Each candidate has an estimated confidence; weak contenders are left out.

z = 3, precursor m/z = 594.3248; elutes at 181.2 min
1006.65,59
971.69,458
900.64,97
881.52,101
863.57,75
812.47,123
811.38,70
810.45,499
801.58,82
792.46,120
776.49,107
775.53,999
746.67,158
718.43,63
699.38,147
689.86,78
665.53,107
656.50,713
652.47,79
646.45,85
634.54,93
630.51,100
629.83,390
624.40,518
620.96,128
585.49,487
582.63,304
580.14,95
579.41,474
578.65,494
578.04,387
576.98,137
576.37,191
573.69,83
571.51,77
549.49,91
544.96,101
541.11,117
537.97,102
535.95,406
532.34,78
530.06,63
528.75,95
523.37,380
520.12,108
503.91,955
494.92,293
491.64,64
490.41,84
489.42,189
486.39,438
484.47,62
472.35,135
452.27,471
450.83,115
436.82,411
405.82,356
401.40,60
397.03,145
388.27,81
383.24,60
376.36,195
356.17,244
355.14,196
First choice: (tmt)-LFVGEPVWTAYNR
Chance of being right: 99%
Runners-up: nothing close
Mods: a TMT 6/10/11-plex tag on the N-terminus
Chemical formula: C82[13C]4H126N19[15N]O21
Mass error: +0.8 ppm
Cleavages seen: 6 of 12
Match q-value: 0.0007
Protein match: Acireductone dioxygenase (ADI1, Q9BV57)
Location: 148-160
Organism: Homo sapiens
Measured neutral mass: 1779.953 Da
Residues the ladder does not order: L1-E5, Y11-R13
Interpreted peaks:
mz,ion
452.27,y3+
523.37,y4+
624.40,y5+
810.45,y6+
405.82,y6++
1006.65,y8+
503.91,y8++
775.53,b5+
436.82,b6++
971.69,b7+
486.39,b7++
629.83,b9++
665.53,b10++
792.46,y6-H2O+
472.35,b2-H2O+
571.51,b3-H2O+
620.96,b9-H2O++
656.50,b10-H2O++
646.45,b4+ or y11++
776.49,b5+ 13C
811.38,y6+ 13C

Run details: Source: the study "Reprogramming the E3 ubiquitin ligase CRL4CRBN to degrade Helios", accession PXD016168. Sample from Homo sapiens. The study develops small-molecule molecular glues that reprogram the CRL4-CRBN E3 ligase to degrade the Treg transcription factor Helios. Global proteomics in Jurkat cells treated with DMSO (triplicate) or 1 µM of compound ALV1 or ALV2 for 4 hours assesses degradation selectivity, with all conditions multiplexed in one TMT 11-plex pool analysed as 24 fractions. Sample conditions: run type: fraction series; strain: Jurkat; material: cells; health: T-cell acute lymphoblastic leukemia cell line; time: 4 hours; tmt channels: vehicle (DMSO) x3, ALV1 1 µM, ALV2 1 µM; fraction: 17. The protease used was trypsin. Note that the data were acquired on Orbitrap Fusion Lumos with CID fragmentation. MS2 resolution: low (0.5 m/z tolerance).